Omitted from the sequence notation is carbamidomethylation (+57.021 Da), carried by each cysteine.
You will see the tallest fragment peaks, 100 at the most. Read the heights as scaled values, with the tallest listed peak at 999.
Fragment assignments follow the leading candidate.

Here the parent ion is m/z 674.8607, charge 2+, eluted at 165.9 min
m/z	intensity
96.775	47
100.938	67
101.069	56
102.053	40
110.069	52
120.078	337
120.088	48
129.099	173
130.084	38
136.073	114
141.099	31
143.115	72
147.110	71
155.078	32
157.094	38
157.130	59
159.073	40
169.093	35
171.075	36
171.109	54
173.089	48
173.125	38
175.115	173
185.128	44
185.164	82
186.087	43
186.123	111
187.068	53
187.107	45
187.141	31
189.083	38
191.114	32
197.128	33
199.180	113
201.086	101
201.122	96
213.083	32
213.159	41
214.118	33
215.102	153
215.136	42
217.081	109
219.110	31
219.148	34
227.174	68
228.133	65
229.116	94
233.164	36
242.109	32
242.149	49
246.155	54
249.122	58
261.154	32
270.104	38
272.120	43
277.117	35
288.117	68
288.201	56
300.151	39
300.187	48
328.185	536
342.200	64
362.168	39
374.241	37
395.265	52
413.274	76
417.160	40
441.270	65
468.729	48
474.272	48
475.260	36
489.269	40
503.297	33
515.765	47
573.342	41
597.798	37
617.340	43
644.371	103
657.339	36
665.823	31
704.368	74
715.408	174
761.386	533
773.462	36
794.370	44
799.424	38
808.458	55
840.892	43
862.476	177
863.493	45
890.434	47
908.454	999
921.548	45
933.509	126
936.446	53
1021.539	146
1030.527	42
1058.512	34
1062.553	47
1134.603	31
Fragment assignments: y2 at 288.201; y4 at 503.297; y5 at 617.340; y6 at 704.368; y7 at 761.386; y8 at 908.454; y9 at 1021.539; b2 at 215.102; b3 at 328.185; b4 at 441.270; a2 at 187.107; a3 at 300.187; a4 at 413.274; int(DLI) at 342.200; int(LIF) at 374.241; int(DLIF) at 489.269; Q immonium at 101.069; F immonium at 120.078
Potential peptides:
* VDLIFGSNSQLR | almost certain, 99%
Modifications: none
Monoisotopic mass: 1347.7147 Da
Explained intensity: 42%
Bond coverage: 8 of 11
Measured neutral mass: 1347.707 Da
Residues whose order the peaks leave open: V1-D2, S9-Q10, L11-R12
Likely co-fragmented peptide: TDAEAFAAVVEAR (2+, m/z 675.34): b2 at 217.081; y2 at 246.155; b3 at 288.117; b4 at 417.160; y6 at 644.371; y7 at 715.408; y8 at 862.476; y9 at 933.509; y10 at 1062.553

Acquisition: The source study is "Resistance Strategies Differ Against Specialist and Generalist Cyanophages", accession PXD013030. Enzyme: trypsin. Fragmentation was carried out by HCD, with Q Exactive as the instrument.